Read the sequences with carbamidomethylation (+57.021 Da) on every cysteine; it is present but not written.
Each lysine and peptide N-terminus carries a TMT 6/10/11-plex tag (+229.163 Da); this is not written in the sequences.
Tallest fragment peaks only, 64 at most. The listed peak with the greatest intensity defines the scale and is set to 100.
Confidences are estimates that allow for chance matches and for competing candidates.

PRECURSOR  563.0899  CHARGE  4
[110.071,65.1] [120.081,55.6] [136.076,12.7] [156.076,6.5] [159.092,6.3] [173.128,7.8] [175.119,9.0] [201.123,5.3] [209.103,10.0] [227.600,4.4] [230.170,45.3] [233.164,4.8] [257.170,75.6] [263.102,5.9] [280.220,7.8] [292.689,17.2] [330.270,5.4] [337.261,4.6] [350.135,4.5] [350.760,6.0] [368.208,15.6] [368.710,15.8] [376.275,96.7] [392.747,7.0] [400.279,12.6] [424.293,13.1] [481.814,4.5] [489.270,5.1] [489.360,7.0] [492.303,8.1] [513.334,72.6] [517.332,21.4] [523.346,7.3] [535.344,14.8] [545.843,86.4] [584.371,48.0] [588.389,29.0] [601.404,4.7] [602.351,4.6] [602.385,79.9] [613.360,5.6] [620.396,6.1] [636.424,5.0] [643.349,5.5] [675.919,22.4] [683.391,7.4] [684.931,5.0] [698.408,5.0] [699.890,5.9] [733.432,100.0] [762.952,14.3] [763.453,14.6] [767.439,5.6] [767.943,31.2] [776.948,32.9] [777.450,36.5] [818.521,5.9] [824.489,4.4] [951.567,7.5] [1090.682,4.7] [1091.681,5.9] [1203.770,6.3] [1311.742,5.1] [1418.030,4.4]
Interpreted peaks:
376.275  y1
513.334  y2
257.170  y2++
584.371  y3
292.689  y3++
392.747  y5++
350.760  b2++
424.293  b3++
517.332  b4++
1090.682  b5
545.843  b5++
1203.770  b6
602.385  b6++
675.919  b7++
733.432  b8++
776.948  b9++
767.943  b9-H2O++
824.489  b10-H2O++
173.128  SL-CO internal
201.123  SL internal
209.103  AH internal
263.102  FD internal
350.135  FDS internal
110.071  imm(H)
120.081  imm(F)
159.092  imm(W)
230.170  intact tag
777.450  b9++ M+1
1091.681  b5 M+1
Proposed peptide: KLFWGIFDSLAHK
Match probability: 0.99
Modified residues: only the fixed ones
Monoisotopic mass: 2248.3341 Da
Explained intensity: 77%
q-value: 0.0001

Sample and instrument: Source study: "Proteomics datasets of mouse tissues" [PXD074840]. Species of origin: Mus musculus. Protease: trypsin. Acquired on Orbitrap Exploris 240 with HCD.